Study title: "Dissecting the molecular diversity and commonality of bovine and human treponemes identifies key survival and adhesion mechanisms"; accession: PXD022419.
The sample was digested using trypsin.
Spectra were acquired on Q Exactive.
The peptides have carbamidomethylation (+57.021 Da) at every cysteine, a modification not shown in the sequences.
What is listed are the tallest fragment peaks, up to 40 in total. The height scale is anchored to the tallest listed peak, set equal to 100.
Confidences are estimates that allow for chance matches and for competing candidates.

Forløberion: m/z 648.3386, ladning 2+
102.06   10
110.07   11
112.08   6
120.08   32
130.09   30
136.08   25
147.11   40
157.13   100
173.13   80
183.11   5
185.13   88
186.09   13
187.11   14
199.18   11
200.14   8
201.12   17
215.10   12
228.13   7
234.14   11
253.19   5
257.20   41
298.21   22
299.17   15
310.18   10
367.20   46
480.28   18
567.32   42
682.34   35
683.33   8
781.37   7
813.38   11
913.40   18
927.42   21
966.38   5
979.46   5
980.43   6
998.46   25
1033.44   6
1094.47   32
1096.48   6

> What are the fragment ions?
a2 at 157.13 | b2 at 185.13 | internal SI-CO at 173.13 | y3 at 367.20 | y5 at 567.32 | y1 at 147.11 | y6 at 682.34 | y1-NH3 at 130.09 | y9 at 998.46 | immonium Y at 136.08 | b3 at 298.21 | y4 at 480.28 | internal SI at 201.12 | internal IAN at 299.17 | internal AN at 186.09 | y7 at 813.38 | y2 at 310.18 | internal SI-H2O at 183.11

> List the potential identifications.
ALIANMN[Deamidated]SIGYK
Confidence: high
Also possible: n/a

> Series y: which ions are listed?
y1, y2, y3, y4, y5, y6, y7 and y9.